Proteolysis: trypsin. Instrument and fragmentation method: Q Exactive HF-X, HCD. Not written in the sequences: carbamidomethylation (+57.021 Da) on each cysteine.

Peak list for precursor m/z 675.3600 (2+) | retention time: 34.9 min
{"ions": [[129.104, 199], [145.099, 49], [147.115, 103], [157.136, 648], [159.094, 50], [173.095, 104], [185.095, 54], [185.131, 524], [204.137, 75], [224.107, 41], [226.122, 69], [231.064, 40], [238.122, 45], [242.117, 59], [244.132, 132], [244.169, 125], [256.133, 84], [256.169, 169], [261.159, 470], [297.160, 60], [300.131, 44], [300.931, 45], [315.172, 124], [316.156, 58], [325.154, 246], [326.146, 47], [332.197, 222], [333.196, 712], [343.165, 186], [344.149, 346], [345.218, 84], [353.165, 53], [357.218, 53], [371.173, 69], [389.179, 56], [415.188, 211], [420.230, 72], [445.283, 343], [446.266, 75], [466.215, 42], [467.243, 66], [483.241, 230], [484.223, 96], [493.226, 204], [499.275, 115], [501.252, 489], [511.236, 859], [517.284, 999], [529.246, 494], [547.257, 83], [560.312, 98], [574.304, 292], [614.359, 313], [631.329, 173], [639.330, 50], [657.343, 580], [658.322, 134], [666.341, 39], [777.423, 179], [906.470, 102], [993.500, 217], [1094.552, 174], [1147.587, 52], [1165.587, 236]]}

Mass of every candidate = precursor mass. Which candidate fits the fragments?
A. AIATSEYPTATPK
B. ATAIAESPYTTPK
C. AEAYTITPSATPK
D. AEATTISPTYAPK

Selected: A, AIATSEYPTATPK.

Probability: 0.98
Peak annotations: 129.104 -> y1-H2O, 147.115 -> y1, 157.136 -> a2, 185.131 -> b2, 244.169 -> y2, 256.169 -> b3, 345.218 -> y3, 357.218 -> b4, 614.359 -> y6, 631.329 -> y12-NH3++, 777.423 -> y7, 906.470 -> y8, 993.500 -> y9, 1094.552 -> y10, 1147.587 -> y11-H2O, 1165.587 -> y11